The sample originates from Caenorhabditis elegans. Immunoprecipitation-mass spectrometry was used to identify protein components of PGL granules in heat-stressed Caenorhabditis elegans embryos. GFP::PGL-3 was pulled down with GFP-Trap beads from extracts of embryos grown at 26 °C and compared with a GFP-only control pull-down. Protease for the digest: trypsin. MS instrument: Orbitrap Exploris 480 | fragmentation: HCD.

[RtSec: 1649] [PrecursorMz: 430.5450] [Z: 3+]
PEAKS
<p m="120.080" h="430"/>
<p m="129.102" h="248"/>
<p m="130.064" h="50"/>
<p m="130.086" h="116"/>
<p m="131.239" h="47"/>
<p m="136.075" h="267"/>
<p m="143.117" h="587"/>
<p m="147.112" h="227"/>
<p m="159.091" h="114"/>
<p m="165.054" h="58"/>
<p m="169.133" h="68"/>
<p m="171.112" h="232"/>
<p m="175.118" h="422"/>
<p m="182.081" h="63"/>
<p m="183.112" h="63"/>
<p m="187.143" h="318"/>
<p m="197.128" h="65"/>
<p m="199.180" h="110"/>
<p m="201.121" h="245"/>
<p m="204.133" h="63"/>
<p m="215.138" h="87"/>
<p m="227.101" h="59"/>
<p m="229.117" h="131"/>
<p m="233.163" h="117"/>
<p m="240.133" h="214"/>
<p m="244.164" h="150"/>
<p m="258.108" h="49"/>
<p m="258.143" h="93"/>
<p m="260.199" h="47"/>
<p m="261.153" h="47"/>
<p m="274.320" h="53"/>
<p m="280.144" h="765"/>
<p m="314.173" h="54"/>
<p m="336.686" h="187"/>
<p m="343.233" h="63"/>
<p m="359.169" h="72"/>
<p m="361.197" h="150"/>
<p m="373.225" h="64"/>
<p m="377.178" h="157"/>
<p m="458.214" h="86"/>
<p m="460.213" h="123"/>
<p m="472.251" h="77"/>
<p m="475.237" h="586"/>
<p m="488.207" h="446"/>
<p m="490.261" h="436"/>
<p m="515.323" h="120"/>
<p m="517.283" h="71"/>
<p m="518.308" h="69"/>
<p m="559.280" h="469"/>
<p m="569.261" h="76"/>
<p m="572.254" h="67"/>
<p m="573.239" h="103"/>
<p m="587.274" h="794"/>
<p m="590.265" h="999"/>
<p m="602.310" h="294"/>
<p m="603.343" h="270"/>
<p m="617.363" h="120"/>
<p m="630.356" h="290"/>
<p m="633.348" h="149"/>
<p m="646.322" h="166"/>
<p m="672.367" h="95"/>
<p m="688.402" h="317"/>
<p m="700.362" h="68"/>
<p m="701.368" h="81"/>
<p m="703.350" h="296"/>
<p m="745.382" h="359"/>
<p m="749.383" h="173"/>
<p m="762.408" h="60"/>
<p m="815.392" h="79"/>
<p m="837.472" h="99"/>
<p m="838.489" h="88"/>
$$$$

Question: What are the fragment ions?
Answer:
y1: 175.118
y2: 361.197
y3: 475.237
y4: 590.265
y5: 703.350
b3: 359.169
b4: 488.207
b5: 587.274
b6: 700.362
b7: 815.392
y3-NH3: 458.214
y4-H2O: 572.254
y4-NH3: 573.239
b5-H2O: 569.261
a4: 460.213
a5: 559.280
a6: 672.367
Imm-W: 159.091

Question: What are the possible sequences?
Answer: SDREVLDNWR
Certainty: high

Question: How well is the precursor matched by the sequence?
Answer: The m/z calculates to 430.5459, so the error is -2.2 ppm.

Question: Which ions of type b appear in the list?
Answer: b3, b4, b5, b6 and b7.

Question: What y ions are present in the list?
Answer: y1, y2, y3, y4 and y5.